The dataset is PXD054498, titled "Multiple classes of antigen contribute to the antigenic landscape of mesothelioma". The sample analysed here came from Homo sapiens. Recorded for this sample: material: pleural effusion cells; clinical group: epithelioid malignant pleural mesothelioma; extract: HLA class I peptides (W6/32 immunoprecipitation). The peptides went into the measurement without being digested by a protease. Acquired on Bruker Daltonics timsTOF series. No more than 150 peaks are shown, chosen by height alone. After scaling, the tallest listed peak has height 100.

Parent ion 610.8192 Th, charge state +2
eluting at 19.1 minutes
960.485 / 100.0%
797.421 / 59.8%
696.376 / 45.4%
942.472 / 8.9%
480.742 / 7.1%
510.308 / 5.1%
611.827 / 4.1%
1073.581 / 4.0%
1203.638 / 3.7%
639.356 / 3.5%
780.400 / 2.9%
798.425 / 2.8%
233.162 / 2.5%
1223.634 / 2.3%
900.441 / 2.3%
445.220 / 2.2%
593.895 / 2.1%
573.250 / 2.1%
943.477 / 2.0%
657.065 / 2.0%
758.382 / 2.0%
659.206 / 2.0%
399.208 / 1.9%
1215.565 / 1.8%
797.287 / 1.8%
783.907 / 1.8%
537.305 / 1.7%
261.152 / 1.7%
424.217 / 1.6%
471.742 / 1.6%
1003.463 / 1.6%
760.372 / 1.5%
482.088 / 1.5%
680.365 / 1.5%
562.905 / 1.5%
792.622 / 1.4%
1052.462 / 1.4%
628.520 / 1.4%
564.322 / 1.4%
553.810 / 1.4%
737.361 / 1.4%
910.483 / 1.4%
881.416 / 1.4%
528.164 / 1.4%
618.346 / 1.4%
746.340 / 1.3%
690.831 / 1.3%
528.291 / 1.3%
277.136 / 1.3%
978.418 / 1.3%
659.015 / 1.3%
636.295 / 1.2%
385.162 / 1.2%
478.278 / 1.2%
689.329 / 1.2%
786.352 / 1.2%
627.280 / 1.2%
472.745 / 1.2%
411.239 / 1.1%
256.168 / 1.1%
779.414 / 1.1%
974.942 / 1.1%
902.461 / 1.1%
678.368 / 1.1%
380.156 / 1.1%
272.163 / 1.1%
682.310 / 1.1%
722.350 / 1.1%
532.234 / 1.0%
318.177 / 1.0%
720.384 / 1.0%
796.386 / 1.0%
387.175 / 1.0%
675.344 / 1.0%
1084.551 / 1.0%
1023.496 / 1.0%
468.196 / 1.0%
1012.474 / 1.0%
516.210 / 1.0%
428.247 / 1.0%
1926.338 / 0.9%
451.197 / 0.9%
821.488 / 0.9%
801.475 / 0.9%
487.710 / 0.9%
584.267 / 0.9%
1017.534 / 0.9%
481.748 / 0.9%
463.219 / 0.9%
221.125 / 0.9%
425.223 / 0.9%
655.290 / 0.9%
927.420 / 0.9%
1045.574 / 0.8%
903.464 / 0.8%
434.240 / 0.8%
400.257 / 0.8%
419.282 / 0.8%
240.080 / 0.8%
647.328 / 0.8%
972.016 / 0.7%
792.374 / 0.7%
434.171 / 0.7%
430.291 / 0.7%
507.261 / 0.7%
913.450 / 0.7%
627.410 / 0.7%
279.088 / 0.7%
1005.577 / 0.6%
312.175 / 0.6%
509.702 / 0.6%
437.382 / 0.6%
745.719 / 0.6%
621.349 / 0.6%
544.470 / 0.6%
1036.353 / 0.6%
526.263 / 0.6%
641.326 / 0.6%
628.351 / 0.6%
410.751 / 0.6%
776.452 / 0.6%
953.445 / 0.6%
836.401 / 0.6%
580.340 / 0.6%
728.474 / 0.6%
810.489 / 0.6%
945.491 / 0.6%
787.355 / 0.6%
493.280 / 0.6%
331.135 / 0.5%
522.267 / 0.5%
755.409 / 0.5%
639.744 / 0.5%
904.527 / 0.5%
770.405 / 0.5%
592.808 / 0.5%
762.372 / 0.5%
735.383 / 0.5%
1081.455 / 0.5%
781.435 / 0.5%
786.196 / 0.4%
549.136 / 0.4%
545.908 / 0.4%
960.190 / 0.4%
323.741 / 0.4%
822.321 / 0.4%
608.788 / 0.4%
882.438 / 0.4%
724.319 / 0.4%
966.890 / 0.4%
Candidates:
- FIYTGEVVHR (99%)
Elemental formula: C57H85N15O15
Calculated monoisotopic mass: 1219.6350 Da
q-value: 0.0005
Observed mass: 1219.624 Da
Order not shown by the fragments: H9-R10
Interpreted peaks: a2 at 233.16, b2 at 261.15, y2 at 312.18, y7++ at 399.21, y3 at 411.24, b3 at 424.22, b3 M+1 at 425.22, y8-H2O++ at 471.74, y8++ at 480.74, y4-NH3 at 493.28, b4-H2O at 507.26, y4 at 510.31, y9-H2O++ at 528.29, y9++ at 537.31, y5-H2O at 621.35, y5 at 639.36, y6-H2O at 678.37, y6 at 696.38, y7-H2O at 779.41, y7-NH3 at 780.40, b7-H2O at 792.37, y7 at 797.42, y7 M+1 at 798.43, y8-H2O at 942.47, y8-H2O M+1 at 943.48, y8 at 960.49, y9 at 1073.58